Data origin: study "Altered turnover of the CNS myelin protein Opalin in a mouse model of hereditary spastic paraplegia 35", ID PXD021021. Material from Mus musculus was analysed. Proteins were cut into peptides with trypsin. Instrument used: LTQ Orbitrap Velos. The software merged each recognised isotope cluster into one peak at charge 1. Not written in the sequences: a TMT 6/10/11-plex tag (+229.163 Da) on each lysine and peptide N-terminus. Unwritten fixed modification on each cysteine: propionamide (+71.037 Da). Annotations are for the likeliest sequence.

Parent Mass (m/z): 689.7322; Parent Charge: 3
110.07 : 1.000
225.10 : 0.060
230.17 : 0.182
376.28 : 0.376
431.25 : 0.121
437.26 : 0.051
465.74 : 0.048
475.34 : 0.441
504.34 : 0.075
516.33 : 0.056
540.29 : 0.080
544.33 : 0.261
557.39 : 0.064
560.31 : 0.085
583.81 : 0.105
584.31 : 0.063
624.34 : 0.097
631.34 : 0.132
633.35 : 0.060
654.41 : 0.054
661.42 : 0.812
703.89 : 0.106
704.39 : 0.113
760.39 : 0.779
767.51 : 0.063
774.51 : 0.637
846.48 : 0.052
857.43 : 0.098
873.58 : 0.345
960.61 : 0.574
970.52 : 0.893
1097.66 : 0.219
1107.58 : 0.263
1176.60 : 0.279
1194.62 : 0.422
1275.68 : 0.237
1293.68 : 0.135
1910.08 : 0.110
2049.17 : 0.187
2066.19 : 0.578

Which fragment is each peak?
376.28: y1
475.34: y2
661.42: y3
774.51: y4
873.58: y5
960.61: y6
1097.66: y7
654.41: y9++
560.31: b4
631.34: b5
760.39: b6
970.52: b8
1107.58: b9
1194.62: b10
1293.68: b11
703.89: b12++
1176.60: b10-H2O
1275.68: b11-H2O
225.10: HS internal
110.07: Imm-H
230.17: cleaved tag

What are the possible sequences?
AMGAAEPLHSVLWVK [very strong]

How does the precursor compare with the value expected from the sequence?
Since the calculated m/z is 689.7324, the error works out to -0.2 ppm.